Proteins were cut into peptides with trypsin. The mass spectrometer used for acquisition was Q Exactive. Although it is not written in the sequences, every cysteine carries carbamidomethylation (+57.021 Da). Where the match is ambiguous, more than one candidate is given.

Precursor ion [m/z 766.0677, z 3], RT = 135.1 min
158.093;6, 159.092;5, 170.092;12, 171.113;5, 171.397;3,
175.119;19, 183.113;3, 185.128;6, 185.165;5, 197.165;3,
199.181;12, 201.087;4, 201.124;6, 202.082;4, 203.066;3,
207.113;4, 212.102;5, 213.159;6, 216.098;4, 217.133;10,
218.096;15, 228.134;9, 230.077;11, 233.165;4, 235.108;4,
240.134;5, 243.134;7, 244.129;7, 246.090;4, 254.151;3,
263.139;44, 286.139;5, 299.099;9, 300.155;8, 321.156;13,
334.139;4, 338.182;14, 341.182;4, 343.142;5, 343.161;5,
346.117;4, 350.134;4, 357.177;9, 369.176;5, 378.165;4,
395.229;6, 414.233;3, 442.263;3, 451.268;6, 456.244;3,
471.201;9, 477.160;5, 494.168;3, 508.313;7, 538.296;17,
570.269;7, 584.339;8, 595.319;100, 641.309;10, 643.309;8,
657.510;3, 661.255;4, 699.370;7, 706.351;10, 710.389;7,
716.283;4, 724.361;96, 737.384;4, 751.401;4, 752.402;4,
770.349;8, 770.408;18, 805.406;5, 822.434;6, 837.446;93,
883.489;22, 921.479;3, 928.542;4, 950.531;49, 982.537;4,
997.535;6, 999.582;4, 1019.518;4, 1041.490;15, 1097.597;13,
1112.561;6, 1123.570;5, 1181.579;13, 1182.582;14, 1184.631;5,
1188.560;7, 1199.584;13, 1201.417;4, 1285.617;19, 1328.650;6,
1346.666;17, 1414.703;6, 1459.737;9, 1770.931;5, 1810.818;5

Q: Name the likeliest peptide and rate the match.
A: KDGIGLDAINDSFLLEGSIYR
Chance of being right: 0.99
Lower-ranked matches: n/a

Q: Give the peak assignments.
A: {"y5": 595.319, "y6": 724.361, "y7": 837.446, "y8": 950.531, "b9": 883.489, "y1": 175.119, "b8": 770.408, "b13": 1346.666, "y4": 538.296, "b12-H2O M+1": 1182.582, "y2": 338.182, "b12": 1199.584, "y2-NH3": 321.156, "b12-H2O": 1181.579, "y9": 1097.597, "internal ND": 230.077, "y6-H2O": 706.351, "b14": 1459.737, "internal IN": 228.134, "internal GLDA": 357.177, "b6": 584.339, "internal LDA": 300.155, "b7": 699.370, "internal LE": 243.134, "b2": 244.129, "internal SI": 201.124, "b13-H2O": 1328.650, "b11": 1112.561, "y3": 451.268, "b10": 997.535, "y1-NH3": 158.093, "internal AI": 185.128, "y10": 1184.631, "internal GI": 171.113, "internal IND": 343.161, "internal DGI": 286.139, "internal SF": 235.108, "b8-H2O": 752.402, "b7-H2O++": 341.182, "internal DSF": 350.134, "internal SF-CO": 207.113, "internal ND-CO": 202.082, "b4": 414.233, "internal DS": 203.066, "internal SI-H2O": 183.113}

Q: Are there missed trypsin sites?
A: 1 missed, following K1.

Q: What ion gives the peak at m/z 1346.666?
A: Ion: b13. m/z: 1346.666. Corresponds to the first 13 residues (KDGIGLDAINDSF), charge 1+.